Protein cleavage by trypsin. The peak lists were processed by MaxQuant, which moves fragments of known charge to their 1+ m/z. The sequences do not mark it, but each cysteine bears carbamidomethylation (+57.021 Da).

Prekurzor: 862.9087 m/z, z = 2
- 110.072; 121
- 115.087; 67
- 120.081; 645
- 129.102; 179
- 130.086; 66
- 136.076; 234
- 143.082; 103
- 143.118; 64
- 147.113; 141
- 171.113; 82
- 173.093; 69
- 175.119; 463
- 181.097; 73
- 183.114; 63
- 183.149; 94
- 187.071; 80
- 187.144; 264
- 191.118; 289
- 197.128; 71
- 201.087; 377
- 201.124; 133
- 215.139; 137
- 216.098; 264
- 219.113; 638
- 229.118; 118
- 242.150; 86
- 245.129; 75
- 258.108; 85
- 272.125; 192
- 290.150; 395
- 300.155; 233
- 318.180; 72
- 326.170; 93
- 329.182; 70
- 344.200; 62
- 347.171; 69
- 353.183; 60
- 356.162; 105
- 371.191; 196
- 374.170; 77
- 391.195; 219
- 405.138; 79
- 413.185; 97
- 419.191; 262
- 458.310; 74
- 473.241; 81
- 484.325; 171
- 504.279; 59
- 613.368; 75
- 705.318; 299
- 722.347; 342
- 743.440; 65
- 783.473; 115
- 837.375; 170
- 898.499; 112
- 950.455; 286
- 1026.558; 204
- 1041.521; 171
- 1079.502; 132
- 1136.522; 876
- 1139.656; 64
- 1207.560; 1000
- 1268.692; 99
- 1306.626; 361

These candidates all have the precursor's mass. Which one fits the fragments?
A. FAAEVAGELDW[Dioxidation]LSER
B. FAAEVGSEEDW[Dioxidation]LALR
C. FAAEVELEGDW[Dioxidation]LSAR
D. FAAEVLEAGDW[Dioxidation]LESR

Option: A; peptide: FAAEVAGELDW[Dioxidation]LSER.

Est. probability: 0.90
Peak labels:
175.119 → y_1
391.195 → y_3
504.279 → y_4
722.347 → y_5
837.375 → y_6
950.455 → y_7
1079.502 → y_8
1136.522 → y_9
1207.560 → y_10
1306.626 → y_11
219.113 → b_2
290.150 → b_3
419.191 → b_4
374.170 → y_3-NH3
705.318 → y_5-NH3
191.118 → a_2
115.087 → internal-AA-CO
143.082 → internal-AA
143.118 → internal-VA-CO
171.113 → internal-VA
173.093 → internal-AE-CO
183.114 → internal-LS-H2O
187.071 → internal-GE
201.087 → internal-AE
201.124 → internal-LS
229.118 → internal-EV
258.108 → internal-AGE
272.125 → internal-AAE
300.155 → internal-AEV
371.191 → internal-AAEV
120.081 → imm F